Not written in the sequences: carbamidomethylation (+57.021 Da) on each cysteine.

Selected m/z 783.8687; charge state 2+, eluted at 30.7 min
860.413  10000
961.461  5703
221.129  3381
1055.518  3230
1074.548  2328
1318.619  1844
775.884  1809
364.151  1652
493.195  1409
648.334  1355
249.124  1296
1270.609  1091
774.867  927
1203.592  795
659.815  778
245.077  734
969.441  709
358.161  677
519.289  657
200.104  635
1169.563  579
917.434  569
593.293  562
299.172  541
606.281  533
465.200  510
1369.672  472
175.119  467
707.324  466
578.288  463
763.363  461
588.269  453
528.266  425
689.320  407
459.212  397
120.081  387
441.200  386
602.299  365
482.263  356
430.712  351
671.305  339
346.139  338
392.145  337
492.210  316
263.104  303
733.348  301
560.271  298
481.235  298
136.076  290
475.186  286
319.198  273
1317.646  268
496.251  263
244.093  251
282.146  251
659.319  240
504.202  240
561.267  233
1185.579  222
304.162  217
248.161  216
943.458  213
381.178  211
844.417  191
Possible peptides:
1. TFDQ(+0.98)LTPDESKER (prob. 99%)
PTMs: deamidation on Q4
Theoretical neutral mass: 1565.7209 Da
Error: +1.2 ppm
Intensity explained: 74%
Backbone bonds with an ion: 11 of 12
Protein match: Reticulocalbin-1 (RCN1, Q15293)
Residues: 71-83
Order not fixed by the main ion series: S10-K11
What each peak is: 860.413: y(7), 961.461: y(8), 221.129: a(2), 1074.548: y(9), 1318.619: y(11), 364.151: b(3), 493.195: b(4), 648.334: y(5), 249.124: b(2), 774.867: precursor-H2O++, 1203.592: y(10), 659.815: y(11)++, 245.077: DQ(+0.98) internal, 358.161: DQ(+0.98)L internal, 519.289: y(4), 593.293: y(10)-H2O++, 606.281: b(5), 465.200: a(4), 175.119: y(1), 707.324: b(6), 578.288: a(5), 763.363: y(6), 588.269: b(5)-H2O, 689.320: b(6)-H2O, 459.212: DQ(+0.98)LT internal, 120.081: F immonium, 602.299: y(10)++, 430.712: y(7)++, 346.139: b(3)-H2O, 392.145: FDQ(+0.98) internal, 263.104: FD internal, 733.348: y(12)++, 481.235: y(8)++, 475.186: b(4)-H2O, 1185.579: y(10)-H2O, 304.162: y(2), 943.458: y(8)-H2O

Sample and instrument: Material from Homo sapiens was analysed. Proteins were cut into peptides with trypsin. Fragmentation mode: HCD.